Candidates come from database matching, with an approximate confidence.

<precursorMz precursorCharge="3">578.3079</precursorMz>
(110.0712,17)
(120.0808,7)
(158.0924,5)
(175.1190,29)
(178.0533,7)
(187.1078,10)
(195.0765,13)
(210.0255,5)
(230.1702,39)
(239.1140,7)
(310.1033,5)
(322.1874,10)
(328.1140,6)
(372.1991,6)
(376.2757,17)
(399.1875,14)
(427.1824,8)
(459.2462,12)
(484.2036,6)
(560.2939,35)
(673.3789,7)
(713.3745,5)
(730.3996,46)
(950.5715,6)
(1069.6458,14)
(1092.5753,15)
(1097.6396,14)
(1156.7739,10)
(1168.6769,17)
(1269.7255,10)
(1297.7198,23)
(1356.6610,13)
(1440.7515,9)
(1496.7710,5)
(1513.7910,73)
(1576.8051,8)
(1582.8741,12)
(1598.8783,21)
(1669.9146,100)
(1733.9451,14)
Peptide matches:
- [TMT6plex]-FK[TMT6plex]ESFAEM[Oxidation]NR | confident, 99%
Elemental formula: C71[13C]8H123N17[15N]2O22S
Calculated mass: 1731.9020 Da
Precursor mass error: -0.1 ppm
Matched intensity: 26%
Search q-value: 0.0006
Protein match: Cytochrome c oxidase subunit 4 isoform 1, mitochondrial (COX4I1, P13073)
Taxon: Homo sapiens
Residues the ladder does not order: F1-S4, M8-N9
What each peak is:
(110.0712,17) [?]
(120.0808,7) [immonium F]
(158.0924,5) [y1-NH3]
(175.1190,29) [y1]
(178.0533,7) [?]
(187.1078,10) [?]
(195.0765,13) [?]
(210.0255,5) [?]
(230.1702,39) [tag ion]
(239.1140,7) [?]
(310.1033,5) [?]
(322.1874,10) [?]
(328.1140,6) [?]
(372.1991,6) [y3-CH4SO]
(376.2757,17) [?]
(399.1875,14) [?]
(427.1824,8) [y7-NH3^2]
(459.2462,12) [?]
(484.2036,6) [?]
(560.2939,35) [?]
(673.3789,7) [?]
(713.3745,5) [?]
(730.3996,46) [?]
(950.5715,6) [b4]
(1069.6458,14) [a5]
(1092.5753,15) [?]
(1097.6396,14) [b5]
(1156.7739,10) [?]
(1168.6769,17) [b6]
(1269.7255,10) [a7]
(1297.7198,23) [b7]
(1356.6610,13) [?]
(1440.7515,9) [?]
(1496.7710,5) [?]
(1513.7910,73) [?]
(1576.8051,8) [?]
(1582.8741,12) [?]
(1598.8783,21) [?]
(1669.9146,100) [?]
(1733.9451,14) [?]

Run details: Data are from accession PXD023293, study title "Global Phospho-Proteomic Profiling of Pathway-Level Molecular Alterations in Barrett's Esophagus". Organism of origin: Homo sapiens. The sample: material: esophageal biopsy; multiplexed: Barrett's esophagus, paired adjacent normal and non-Barrett's control biopsies. Protease: trypsin. Data acquired on Q Exactive HF-X. Fragments with a clear isotope pattern were recalculated as singly charged ions.